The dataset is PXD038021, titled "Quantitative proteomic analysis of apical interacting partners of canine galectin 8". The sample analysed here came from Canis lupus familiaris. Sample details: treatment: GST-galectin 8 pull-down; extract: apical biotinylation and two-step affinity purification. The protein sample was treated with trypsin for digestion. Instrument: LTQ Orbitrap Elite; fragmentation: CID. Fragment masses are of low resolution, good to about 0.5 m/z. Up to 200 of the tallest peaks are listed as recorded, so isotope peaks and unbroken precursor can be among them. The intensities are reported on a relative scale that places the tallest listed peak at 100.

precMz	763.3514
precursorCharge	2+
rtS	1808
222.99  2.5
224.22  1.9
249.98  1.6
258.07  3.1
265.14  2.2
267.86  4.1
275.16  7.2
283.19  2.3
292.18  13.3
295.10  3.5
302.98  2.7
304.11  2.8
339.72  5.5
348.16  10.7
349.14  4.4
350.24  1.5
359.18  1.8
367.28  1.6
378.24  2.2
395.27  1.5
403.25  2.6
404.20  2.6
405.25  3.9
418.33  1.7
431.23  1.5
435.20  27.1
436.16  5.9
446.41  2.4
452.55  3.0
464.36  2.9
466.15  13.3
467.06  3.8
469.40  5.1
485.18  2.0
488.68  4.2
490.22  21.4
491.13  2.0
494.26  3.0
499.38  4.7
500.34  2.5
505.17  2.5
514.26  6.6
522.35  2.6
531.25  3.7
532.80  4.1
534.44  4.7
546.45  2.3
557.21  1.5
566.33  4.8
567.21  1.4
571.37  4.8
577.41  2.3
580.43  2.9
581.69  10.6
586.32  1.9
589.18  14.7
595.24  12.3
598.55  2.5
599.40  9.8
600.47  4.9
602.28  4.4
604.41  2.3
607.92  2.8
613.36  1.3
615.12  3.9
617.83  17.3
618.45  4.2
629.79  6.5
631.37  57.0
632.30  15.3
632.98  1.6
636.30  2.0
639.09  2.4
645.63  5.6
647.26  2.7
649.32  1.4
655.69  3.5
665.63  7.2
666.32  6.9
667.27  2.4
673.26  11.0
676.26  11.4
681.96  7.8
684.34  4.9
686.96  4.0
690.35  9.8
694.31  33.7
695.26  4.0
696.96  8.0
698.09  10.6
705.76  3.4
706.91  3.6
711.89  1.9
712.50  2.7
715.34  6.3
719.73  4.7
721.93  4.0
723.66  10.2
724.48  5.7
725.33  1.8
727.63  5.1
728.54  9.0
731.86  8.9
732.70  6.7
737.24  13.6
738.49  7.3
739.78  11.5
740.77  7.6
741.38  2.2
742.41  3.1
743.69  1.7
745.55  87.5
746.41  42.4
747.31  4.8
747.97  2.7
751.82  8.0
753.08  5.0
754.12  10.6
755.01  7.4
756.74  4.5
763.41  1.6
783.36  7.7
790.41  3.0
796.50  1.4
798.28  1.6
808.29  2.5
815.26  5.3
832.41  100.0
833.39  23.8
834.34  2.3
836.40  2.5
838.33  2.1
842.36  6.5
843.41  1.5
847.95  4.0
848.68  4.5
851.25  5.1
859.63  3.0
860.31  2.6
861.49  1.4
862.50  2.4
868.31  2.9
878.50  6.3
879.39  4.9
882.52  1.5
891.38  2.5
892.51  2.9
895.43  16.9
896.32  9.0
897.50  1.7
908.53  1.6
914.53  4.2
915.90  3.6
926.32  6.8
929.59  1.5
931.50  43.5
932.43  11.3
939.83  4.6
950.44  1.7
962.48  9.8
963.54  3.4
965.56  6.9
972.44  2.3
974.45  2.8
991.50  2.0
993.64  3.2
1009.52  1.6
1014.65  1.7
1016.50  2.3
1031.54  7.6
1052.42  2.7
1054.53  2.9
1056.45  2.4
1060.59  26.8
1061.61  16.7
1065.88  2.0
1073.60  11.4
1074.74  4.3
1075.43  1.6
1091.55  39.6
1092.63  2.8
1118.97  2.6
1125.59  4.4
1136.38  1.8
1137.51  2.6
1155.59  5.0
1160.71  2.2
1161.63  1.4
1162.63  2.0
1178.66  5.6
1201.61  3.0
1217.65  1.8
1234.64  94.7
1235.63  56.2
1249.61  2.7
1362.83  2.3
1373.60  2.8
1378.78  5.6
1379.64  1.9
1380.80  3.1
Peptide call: YQC(+71.04)EVSNPVSSNK (90%)
Molecular formula: C63H100N18O24S
From protein: CEA cell adhesion molecule 1 (CEACAM1, A0A8P0NP57)
Species: Canis lupus
Precursor neutral mass: 1524.688 Da
Stretches of unproven order: Y1-Q2, P8-V9, S11-K13
Peak identities:
y3 +SNK 348.16
y4 +S 435.20
y6 +PV 631.37
y7 +N 745.55
y8 +S 832.41
y9 +V 931.50
y10 +E 1060.59
y11 +C(+71.04) 1234.64
y11^2 617.83
b2 +YQ 292.18
b3 +C(+71.04) 466.15
b4 +E 595.24
b5 +V 694.31
b7 +SN 895.43
b9 +PV 1091.55
y9-NH3 914.53
b2-NH3 275.16
b5-H2O 676.26
b8-H2O 974.45
b9-H2O 1073.60
a5 666.32
y4+i 436.16
b3+i 467.06
y6+i 632.30
b5+i 695.26
y7+i 746.41
y8+i 833.39
b7+i 896.32
y9+i 932.43
y10+i 1061.61
b9-H2O+i 1074.74
b9+i 1092.63
y11+i 1235.63